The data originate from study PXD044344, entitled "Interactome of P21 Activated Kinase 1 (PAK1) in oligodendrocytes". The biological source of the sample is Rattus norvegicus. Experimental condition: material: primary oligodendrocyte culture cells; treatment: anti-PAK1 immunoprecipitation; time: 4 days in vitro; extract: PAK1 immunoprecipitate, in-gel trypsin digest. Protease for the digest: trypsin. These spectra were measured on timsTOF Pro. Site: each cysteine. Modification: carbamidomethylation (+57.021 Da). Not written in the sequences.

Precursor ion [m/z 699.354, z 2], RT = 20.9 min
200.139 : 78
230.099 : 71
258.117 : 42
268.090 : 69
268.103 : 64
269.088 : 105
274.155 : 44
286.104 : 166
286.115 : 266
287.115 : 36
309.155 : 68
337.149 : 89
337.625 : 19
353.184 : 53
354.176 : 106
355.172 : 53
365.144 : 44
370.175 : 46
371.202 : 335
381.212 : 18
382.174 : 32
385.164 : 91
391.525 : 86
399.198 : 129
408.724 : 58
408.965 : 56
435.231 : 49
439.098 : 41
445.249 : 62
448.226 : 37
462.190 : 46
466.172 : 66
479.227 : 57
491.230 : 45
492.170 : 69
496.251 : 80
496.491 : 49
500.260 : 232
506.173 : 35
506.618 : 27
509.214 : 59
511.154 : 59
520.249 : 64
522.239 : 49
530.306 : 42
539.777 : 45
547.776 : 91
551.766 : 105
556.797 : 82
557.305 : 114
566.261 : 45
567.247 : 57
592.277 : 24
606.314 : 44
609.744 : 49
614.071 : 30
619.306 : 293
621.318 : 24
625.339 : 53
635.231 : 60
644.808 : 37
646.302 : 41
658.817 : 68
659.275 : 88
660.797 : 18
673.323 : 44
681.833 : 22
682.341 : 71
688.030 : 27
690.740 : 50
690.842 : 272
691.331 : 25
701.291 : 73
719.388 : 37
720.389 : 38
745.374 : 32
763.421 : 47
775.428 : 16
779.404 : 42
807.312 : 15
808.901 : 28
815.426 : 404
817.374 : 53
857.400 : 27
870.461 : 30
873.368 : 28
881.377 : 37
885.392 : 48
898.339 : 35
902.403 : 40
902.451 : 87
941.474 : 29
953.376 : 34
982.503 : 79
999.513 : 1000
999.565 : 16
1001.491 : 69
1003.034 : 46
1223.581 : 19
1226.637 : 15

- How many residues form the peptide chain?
  Residues: 14.

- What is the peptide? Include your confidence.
  GNNLPSPVGNSVSR (prob. 0.99)

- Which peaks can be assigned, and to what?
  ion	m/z
a3	258.117
b3-H2O	268.103
b3-NH3	269.088
b3	286.115
a4	371.202
internal PSPV	381.212
b4-NH3	382.174
b4	399.198
b5-NH3	479.227
b5	496.251
y10++	500.260
y11++	556.797
b6-NH3	566.261
y6	619.306
p-NH3++	690.842
b8	779.404
y8	815.426
y9	902.451
y10-NH3	982.503
y10	999.513
b13	1223.581
y12	1226.637

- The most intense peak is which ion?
  The peak at m/z 999.513 is the ion y10, which here means the last 10 residues (PSPVGNSVSR), charge 1+.

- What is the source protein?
  Formin-like 2 (Fmnl2, A0ABK0LBX3), residues 178 to 191 (shared; other genes: 1).

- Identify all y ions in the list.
  y6, y8, y9, y10, y11 and y12.

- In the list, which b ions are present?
  b3, b4, b5, b8 and b13.